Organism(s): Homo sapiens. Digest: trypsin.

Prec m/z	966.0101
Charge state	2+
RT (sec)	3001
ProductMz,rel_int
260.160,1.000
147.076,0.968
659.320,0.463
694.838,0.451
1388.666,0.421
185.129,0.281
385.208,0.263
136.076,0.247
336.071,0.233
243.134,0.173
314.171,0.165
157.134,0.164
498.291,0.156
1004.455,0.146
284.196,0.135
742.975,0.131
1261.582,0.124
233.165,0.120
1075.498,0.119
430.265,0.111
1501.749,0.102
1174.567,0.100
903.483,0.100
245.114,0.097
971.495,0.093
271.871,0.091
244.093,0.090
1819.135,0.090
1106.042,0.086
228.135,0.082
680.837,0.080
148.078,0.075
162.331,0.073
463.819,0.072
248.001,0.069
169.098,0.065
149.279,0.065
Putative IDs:
1. AIEALKEFNEDGALAVLQ | 99%
Modified residues: none
Monoisotopic mass: 1930.0048 Da
Precursor mass error: +0.5 ppm
Backbone bonds with an ion: 9 of 17
Measured neutral mass: 1930.006 Da
Stretches of unproven order: A1-I2, K6-G12, A15-V16
Peak identities:
147.076 → y1
260.160 → y2
430.265 → y4
185.129 → b2
314.171 → b3
385.208 → b4
498.291 → b5
659.320 → b12(2+)
1388.666 → b13
694.838 → b13(2+)
1501.749 → b14
243.134 → y2-NH3
157.134 → a2
244.093 → internal-NE
284.196 → internal-LAV
148.078 → y1 iso1